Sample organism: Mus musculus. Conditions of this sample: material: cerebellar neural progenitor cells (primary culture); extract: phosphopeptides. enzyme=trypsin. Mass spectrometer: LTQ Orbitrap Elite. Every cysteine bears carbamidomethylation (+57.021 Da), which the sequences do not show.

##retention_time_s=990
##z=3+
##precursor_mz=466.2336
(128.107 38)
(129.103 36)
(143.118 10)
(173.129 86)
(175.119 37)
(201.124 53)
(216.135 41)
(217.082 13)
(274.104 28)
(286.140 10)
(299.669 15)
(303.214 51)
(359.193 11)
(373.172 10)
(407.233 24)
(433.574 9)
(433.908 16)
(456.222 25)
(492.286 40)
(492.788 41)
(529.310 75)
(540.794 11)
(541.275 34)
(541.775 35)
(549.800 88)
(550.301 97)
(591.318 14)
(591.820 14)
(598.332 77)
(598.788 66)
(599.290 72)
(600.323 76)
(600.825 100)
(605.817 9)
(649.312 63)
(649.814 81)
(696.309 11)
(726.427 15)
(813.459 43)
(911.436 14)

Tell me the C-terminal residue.
It is arginine (R).

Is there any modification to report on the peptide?
Yes - phosphorylation on S8.

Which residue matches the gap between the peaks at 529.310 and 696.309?
For a gap of 166.999, the match is serine (S) with phosphorylation, with residue mass 166.998.

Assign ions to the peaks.
175.12  y1
303.21  y2
529.31  y4
696.31  y5
911.44  y7
456.22  y7++
541.28  y9++
598.79  y10++
649.31  y11++
201.12  b2
373.17  b4
598.33  y5-H3PO4
299.67  y5-H3PO4++
726.43  y6-H3PO4
813.46  y7-H3PO4
407.23  y7-H3PO4++
492.29  y9-H3PO4++
549.80  y10-H3PO4++
600.32  y11-H3PO4++
173.13  a2
433.57  precursor-H3PO4+++
216.14  int SK
217.08  int TD
274.10  int TDG
286.14  int DGI
492.79  y9-H3PO4++ isotope
541.78  y9++ isotope
550.30  y10-H3PO4++ isotope
599.29  y10++ isotope
600.83  y11-H3PO4++ isotope
649.81  y11++ isotope

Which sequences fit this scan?
VTDGISKS[+79.9663]PEKR, probability 99%

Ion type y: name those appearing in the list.
y1, y2, y4, y5, y7, y9, y10 and y11.

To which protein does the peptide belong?
Microtubule-associated protein 2 (Map2, P20357), residues 1532 to 1543.

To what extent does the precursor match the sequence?
Expected m/z 466.2326; deviation +2.2 ppm.

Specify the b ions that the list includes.
b2 and b4.